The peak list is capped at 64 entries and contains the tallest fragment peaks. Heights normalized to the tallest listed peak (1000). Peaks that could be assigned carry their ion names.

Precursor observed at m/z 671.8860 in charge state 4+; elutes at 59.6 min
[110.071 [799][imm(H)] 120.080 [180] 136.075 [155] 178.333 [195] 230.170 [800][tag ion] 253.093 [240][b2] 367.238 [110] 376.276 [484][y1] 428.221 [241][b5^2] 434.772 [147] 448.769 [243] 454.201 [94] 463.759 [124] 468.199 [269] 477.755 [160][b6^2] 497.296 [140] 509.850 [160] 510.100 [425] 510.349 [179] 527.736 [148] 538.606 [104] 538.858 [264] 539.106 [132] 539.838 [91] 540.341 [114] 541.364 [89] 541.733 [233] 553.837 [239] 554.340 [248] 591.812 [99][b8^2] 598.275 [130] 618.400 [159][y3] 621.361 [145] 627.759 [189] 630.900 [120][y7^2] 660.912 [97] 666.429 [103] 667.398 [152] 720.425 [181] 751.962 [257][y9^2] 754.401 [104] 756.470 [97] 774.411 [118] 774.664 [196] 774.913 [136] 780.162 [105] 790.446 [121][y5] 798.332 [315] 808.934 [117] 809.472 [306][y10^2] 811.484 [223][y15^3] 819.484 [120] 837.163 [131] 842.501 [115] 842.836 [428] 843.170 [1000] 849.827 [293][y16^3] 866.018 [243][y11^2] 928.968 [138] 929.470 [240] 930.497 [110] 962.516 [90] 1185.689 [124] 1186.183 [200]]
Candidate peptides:
#1 HDMNK[+229.1629]VLDLELK[+229.1629]GDIEK[+229.1629]	99%
PTMs: a TMT 6/10/11-plex tag on K5, a TMT 6/10/11-plex tag on K12 and a TMT 6/10/11-plex tag on K17
Precursor error: -1.4 ppm
Explained intensity: 34%
Taxon: Homo sapiens
Precursor neutral mass: 2683.515 Da
Order not fixed by the main ion series: M3-K5, L9-E10, L11-K12, G13-D14, I15-E16

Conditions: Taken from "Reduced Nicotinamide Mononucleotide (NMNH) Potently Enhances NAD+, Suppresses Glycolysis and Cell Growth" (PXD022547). organism=Homo sapiens. Sample details: material: cultured cells. Cleaved with trypsin. Instrument: Orbitrap Fusion Lumos; fragmentation: HCD.